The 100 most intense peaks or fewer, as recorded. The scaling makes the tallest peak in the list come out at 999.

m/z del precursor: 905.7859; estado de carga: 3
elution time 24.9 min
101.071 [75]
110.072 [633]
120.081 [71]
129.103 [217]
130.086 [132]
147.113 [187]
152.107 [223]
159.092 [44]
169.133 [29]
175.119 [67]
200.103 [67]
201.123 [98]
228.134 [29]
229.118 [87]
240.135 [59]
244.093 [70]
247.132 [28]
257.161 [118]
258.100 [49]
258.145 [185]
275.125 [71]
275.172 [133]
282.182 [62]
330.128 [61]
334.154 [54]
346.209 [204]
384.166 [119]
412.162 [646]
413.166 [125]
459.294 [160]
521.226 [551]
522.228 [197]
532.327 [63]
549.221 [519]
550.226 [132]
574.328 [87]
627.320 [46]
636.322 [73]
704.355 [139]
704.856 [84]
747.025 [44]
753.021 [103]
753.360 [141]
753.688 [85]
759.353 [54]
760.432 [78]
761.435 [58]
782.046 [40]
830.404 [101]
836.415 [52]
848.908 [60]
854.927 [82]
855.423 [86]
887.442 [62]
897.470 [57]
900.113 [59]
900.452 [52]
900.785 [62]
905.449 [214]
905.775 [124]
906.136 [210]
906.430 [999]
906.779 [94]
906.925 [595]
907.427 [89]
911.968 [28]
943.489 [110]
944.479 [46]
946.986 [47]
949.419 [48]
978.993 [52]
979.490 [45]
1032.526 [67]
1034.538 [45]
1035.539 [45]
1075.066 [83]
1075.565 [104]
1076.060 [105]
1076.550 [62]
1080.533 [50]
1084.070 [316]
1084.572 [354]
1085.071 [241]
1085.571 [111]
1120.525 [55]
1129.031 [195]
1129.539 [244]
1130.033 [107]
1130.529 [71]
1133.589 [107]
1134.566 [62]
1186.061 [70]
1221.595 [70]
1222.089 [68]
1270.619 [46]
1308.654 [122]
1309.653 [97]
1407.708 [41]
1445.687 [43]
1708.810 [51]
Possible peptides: {"[Gln->pyro-Glu]-QYHHPLAIHLDHHTK[Crotonyl]FDDIAQK": "99%"}
Mods: cyclisation to pyroglutamate on the N-terminus and crotonylation on K15 | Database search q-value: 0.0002 | Source protein: D-tagatose-1,6-bisphosphate aldolase subunit GatY (gatY, P0C8J6) | Observed mass: 2714.336 Da | Order not shown by the fragments: Q1-H3, L10-D11, F16-D17
Marked peaks: 412.162 = b3, 110.072 = immonium H, 521.226 = a4, 549.221 = b4, 1084.572 = y18^2+i, 1084.070 = y18^2, 1129.539 = b18^2+i, 1085.071 = y18^2+2i, 129.103 = y1-H2O, 346.209 = y3, 522.228 = a4+i, 1129.031 = b18^2, 147.113 = y1, 258.145 = y2-NH3, 459.294 = y4, 704.355 = y11^2, 275.172 = y2, 130.086 = y1-NH3, 550.226 = b4+i, 413.166 = b3+i, 1308.654 = b11, 384.166 = a3, 257.161 = y2-H2O, 1085.571 = y18^2+3i, 943.489 = b8, 1130.033 = b18^2+2i, 1133.589 = y9, 1076.060 = y18-H2O^2+2i, 1075.565 = y18-H2O^2+i, 830.404 = b7, 201.123 = LD-CO internal, 1309.653 = b11+i, 229.118 = LD internal, 574.328 = y5, 704.856 = y11^2+i, 1075.066 = y18-H2O^2, 101.071 = immonium Q, 275.125 = HH internal, 1130.529 = b18^2+3i, 120.081 = immonium F, 1032.526 = y8, 200.103 = AQ internal, 532.327 = PLAIH internal, 900.785 = precursor-NH3^3+2i, 282.182 = PLA internal, 900.113 = precursor-NH3^3, 1120.525 = b18-NH3^2, 759.353 = b6, 900.452 = precursor-NH3^3+i, 836.415 = y7, 978.993 = y16^2, 1080.533 = b9, 627.320 = y10-NH3^2, 1270.619 = y10, 979.490 = y16^2+i, 1035.539 = y17^2, 1445.687 = b12, 1407.708 = y11, 247.132 = HH-CO internal

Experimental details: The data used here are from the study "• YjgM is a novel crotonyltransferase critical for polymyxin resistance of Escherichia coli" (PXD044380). The sample comes from Escherichia coli. The study asks whether lysine crotonylation occurs in Escherichia coli and how the crotonyltransferase YjgM affects polymyxin resistance through crotonylation of PmrA. Crotonylated peptides were enriched from whole-cell protein digests and analysed by LC-MS/MS. Only one wild-type run is deposited here. Sample conditions: material: whole-cell protein; genotype: wild type; extract: crotonyl-lysine peptide enrichment. Cleavage enzyme: trypsin. Tandem mass spectra were obtained on Q Exactive by means of HCD fragmentation.